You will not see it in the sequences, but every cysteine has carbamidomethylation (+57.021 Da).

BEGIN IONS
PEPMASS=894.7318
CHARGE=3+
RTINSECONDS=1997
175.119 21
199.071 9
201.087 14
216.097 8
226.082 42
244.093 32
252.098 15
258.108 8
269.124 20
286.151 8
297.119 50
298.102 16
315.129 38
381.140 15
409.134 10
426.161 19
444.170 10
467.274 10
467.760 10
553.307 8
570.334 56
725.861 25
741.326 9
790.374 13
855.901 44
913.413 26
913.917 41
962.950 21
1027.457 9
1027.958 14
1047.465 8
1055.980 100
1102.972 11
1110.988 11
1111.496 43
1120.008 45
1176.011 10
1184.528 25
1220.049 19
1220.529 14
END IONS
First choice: ENAEQGEVDMESHRN[+0.9840]ANAEPAVQR [75%] / ENAEQGEVDMESHRNAN[+0.9840]AEPAVQR [25%]
From protein: CD99 antigen (CD99, P14209) | Residues: 157-180 | Observed mass: 2681.174 Da
Peak assignments for the leading candidate: 1055.980 (y19^2) | 570.334 (y5) | 297.119 (b3-H2O) | 1120.008 (y20^2) | 855.901 (y15^2) | 1111.496 (y20-NH3^2) | 226.082 (b2-H2O) | 913.917 (y16^2 iso1) | 315.129 (b3) | 244.093 (b2) | 913.413 (y16^2) | 1184.528 (y21^2) | 725.861 (y13^2) | 962.950 (y17^2) | 175.119 (y1) | 1220.049 (y22^2) | 426.161 (b4-H2O) | 298.102 (b3-NH3) | 201.087 (internal AE) | 790.374 (y14^2) | 1176.011 (y21-NH3^2) | 444.170 (b4) | 553.307 (y5-NH3) | 258.108 (internal EQ) | 1047.465 (y19-NH3^2) | 216.097 (a2) | 286.151 (y2-NH3)

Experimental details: Taxonomy: Homo sapiens. The sample: clinical group: histologically normal; time: adult; material: prostate; extract: basic reversed-phase peptide fractionation; method: basic reversed-phase fractionation, LTQ Orbitrap Elite; fraction: 10. The proteins had been digested by trypsin. The peptide ions were fragmented by HCD.